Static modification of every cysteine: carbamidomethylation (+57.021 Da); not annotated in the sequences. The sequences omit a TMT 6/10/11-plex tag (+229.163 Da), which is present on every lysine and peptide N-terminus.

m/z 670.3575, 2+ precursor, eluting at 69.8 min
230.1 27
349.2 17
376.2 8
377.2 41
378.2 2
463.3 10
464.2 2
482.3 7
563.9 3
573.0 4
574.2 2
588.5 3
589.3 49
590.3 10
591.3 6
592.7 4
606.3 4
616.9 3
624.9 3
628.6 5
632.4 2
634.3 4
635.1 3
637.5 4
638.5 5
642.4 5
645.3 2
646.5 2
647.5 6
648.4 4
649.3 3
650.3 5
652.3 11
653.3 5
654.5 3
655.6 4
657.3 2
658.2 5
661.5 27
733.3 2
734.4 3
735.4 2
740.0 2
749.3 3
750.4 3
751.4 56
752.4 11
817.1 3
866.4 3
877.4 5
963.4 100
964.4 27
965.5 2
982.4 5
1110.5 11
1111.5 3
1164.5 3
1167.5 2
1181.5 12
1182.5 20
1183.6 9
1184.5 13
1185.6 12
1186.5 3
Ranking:
* FPDCQSK 99%
Precursor mass error: -0.2 ppm
Matched intensity: 63%
Taxon: Mus musculus
Precursor neutral mass: 1338.700 Da
Order not fixed by the main ion series: none
Explained peaks: {"376.2": "y1 +K", "463.3": "y2 +S", "591.3": "y3 +Q", "751.4": "y4 +C", "866.4": "y5 +D", "963.4": "y6 +P", "482.3": "y6 2+", "377.2": "b1 +F", "589.3": "b3 +PD", "749.3": "b4 +C", "877.4": "b5 +Q", "964.4": "b6 +S", "733.3": "y4-H2O", "734.4": "y4-NH3", "349.2": "a1", "661.5": "precursor-H2O 2+", "378.2": "b1 13C", "464.2": "y2 13C", "590.3": "b3 13C", "752.4": "y4 13C", "965.5": "b6 13C"}

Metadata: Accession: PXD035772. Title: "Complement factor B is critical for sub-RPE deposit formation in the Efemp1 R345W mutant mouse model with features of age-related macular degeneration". Origin (species): Mus musculus. Protein cleavage by trypsin. These are CID spectra acquired on Orbitrap Fusion Lumos. Fragments were measured at unit resolution, so match them within 0.5 m/z.